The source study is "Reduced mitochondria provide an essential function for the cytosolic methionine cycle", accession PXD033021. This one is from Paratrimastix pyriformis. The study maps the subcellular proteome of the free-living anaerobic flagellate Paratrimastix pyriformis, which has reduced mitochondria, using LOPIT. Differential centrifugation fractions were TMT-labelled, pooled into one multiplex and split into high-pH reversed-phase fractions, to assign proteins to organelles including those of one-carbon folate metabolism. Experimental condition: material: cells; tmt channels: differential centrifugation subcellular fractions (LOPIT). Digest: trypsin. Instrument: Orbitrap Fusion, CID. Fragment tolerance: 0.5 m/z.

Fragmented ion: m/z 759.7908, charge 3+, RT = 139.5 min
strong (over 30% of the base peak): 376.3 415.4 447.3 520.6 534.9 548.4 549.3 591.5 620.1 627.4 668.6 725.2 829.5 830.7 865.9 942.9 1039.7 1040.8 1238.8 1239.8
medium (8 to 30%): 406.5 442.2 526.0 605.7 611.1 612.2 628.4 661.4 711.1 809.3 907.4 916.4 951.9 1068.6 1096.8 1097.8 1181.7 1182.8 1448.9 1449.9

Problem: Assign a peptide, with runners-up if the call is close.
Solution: [+229.1629]-GINLPQTDLGPLPALTAK[+229.1629], probability 99%

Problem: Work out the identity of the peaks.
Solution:
m/z 829.5: y6
m/z 620.1: b10(2+)
m/z 520.6: y8(2+)
m/z 725.2: b12(2+)
m/z 548.4: y3
m/z 415.4: y6(2+)
m/z 627.4: b4
m/z 830.7: y6 iso1
m/z 1238.8: b10
m/z 865.9: b15(2+)
m/z 1039.7: y8
m/z 668.6: b11(2+)
m/z 1239.8: b10 iso1
m/z 376.3: y1
m/z 591.5: b9(2+)
m/z 447.3: y2
m/z 916.4: b16(2+)
m/z 1181.7: b9
m/z 809.3: b14(2+)
m/z 1182.8: b9 iso1
m/z 661.4: y4
m/z 1448.9: b12
m/z 1096.8: y9
m/z 628.4: b4 iso1
m/z 1097.8: y9 iso1
m/z 951.9: b17(2+)
m/z 605.7: y10(2+)
m/z 611.1: b10-H2O(2+)
m/z 1068.6: b8

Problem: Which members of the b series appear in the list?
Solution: b4, b8, b9, b10, b11, b12, b14, b15, b16 and b17.

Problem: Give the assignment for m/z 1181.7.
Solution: m/z 1181.7 is b9: the first 9 residues (GINLPQTDL), charge 1+.